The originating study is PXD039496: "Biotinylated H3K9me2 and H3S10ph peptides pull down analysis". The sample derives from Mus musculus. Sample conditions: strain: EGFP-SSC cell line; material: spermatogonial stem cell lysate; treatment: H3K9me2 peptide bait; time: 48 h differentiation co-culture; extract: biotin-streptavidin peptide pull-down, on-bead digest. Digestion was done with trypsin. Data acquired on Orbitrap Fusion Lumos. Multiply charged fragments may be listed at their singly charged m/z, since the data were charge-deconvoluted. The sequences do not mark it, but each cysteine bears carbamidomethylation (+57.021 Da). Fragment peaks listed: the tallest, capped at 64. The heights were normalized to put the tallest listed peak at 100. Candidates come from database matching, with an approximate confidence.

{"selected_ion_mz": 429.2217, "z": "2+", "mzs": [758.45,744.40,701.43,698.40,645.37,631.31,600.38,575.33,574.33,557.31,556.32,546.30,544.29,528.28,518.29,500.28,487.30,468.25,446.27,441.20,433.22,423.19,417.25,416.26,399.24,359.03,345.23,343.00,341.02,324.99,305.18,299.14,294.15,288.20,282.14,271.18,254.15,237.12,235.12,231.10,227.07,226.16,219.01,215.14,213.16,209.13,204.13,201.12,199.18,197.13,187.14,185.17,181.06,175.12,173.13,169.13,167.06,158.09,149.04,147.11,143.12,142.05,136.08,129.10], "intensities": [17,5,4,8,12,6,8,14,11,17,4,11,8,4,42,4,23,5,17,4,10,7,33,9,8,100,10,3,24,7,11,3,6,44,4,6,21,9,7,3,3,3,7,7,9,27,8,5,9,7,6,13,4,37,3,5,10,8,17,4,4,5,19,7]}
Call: [Gln->pyro-Glu]-QTLDELR, probability 95%
Calculated monoisotopic mass: 856.4290 Da | Error: -0.2 ppm | Bond coverage: 3 of 6
Ion assignments:
- y1, 175.12
- y2, 288.20
- y3, 417.25
- b4, 441.20
- y1-NH3, 158.09
- y2-NH3, 271.18
- y3-H2O, 399.24
- b4-H2O, 423.19